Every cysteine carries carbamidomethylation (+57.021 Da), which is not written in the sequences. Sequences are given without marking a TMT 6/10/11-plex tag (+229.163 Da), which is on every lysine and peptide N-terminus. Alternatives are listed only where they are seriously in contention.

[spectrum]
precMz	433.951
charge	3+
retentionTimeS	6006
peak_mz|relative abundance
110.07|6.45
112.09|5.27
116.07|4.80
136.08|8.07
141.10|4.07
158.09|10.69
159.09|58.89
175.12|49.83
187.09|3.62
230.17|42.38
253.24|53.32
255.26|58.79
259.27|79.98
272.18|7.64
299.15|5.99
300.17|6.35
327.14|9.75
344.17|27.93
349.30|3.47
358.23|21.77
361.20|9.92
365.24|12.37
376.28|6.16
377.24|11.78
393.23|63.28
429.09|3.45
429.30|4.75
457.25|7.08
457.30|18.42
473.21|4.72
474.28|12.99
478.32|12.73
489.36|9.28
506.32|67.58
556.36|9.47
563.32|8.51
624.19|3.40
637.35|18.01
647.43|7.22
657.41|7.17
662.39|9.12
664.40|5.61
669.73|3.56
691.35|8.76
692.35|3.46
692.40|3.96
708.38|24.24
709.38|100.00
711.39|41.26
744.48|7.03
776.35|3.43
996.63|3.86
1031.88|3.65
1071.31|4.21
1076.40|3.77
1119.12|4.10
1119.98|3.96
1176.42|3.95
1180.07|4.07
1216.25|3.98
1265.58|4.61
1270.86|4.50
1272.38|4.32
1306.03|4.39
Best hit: QVVPSALK
Confidence in the match: highly likely
Could also be: -
Mods: only the fixed ones | Calculated monoisotopic mass: 1298.8328 Da | Matched intensity: 12% | Precursor neutral mass: 1298.831 Da | Residues the ladder does not order: S5-A6
Ion assignments:
230.17 tag ion
358.23 b1
376.28 y1
429.30 a2
457.30 b2
489.36 y2
556.36 b3
647.43 y4
744.48 y5

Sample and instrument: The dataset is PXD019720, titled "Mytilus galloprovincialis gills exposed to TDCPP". Species sampled: Mytilus galloprovincialis. Sample conditions: run type: fraction series; material: gills; mixed conditions: control, solvent control (acetone) and TDCPP 10 µg/L at 7 and 28 days; extract: high pH reversed-phase peptide fraction; fraction: fraction 7. The protease here was trypsin. Acquired on LTQ Orbitrap Elite.